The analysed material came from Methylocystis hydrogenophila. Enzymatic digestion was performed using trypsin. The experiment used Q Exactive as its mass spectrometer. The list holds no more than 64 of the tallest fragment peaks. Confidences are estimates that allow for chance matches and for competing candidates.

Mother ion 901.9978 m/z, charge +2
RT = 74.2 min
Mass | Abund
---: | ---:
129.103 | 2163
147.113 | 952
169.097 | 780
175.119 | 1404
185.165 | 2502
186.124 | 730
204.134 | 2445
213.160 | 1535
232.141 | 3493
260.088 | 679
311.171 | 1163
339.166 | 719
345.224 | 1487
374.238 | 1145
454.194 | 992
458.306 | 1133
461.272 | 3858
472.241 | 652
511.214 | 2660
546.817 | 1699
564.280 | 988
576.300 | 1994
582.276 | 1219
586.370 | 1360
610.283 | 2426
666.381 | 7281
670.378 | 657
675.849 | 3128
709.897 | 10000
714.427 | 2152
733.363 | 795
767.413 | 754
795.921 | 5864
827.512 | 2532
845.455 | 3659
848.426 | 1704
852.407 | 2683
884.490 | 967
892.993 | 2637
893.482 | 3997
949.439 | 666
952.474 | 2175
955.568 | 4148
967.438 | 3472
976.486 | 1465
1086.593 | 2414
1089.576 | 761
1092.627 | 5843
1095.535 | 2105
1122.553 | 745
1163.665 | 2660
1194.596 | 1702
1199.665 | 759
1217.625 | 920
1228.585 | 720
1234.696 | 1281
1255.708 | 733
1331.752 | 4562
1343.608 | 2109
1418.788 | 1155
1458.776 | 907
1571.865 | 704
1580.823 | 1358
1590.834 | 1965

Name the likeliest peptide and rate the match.
1. IVGDSPAAHQLQQLIGR: 99%

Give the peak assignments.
[(709.897, "y(13)++"), (666.381, "y(12)++"), (795.921, "y(15)++"), (1092.627, "y(9)"), (1331.752, "y(12)"), (955.568, "y(8)"), (893.482, "precursor-NH3++"), (845.455, "y(16)++"), (232.141, "y(2)"), (1163.665, "y(10)"), (892.993, "precursor-H2O++"), (827.512, "y(7)"), (185.165, "a(2)"), (714.427, "y(6)"), (1590.834, "y(15)"), (848.426, "b(9)"), (546.817, "y(9)++"), (213.160, "b(2)"), (345.224, "y(3)"), (976.486, "b(10)"), (175.119, "y(1)"), (586.370, "y(5)"), (1234.696, "y(11)"), (1418.788, "y(13)"), (458.306, "y(4)"), (1217.625, "b(12)"), (1458.776, "b(14)"), (169.097, "internal PA"), (1089.576, "b(11)"), (767.413, "y(14)++"), (1571.865, "b(15)"), (260.088, "internal GDS"), (472.241, "b(5)")]